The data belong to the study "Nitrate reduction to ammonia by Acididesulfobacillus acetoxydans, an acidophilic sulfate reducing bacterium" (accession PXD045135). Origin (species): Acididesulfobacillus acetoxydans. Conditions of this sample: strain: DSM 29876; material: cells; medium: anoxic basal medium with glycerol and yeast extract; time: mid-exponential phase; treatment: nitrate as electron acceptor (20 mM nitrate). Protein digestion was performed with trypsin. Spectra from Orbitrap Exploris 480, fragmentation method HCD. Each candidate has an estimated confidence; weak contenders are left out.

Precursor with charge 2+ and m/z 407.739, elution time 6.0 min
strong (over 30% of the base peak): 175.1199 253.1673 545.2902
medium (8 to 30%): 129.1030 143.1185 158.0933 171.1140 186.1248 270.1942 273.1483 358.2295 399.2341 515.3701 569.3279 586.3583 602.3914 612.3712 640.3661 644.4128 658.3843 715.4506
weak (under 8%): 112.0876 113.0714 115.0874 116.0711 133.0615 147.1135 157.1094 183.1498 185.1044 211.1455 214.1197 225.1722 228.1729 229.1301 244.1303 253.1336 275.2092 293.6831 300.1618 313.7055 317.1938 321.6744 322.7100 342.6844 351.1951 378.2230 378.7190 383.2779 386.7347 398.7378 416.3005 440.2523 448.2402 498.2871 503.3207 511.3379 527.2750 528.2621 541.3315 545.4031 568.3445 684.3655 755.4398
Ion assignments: 175.1199: y1, 317.1938: y3, 448.2402: y4, 545.2902: y5, 273.1483: y5(2+), 351.1951: y6(2+), 270.1942: b2, 498.2871: b4, 569.3279: b5, 640.3661: b6, 157.1094: y1-18, 158.0933: y1-17, 229.1301: y2-17, 300.1618: y3-17, 528.2621: y5-17, 684.3655: y6-17, 342.6844: y6-17(2+), 253.1673: b2-17, 541.3315: a5, 612.3712: a6, 398.7378: parent-18(2+), 399.2341: parent-17(2+), 112.0876: imm R-17
Possible identities:
- LRPMAAR, probability 90%
PTMs: none
Cleavages seen: 6 of 6
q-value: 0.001
Species: Acididesulfobacillus acetoxydans
Residues whose order the peaks leave open: none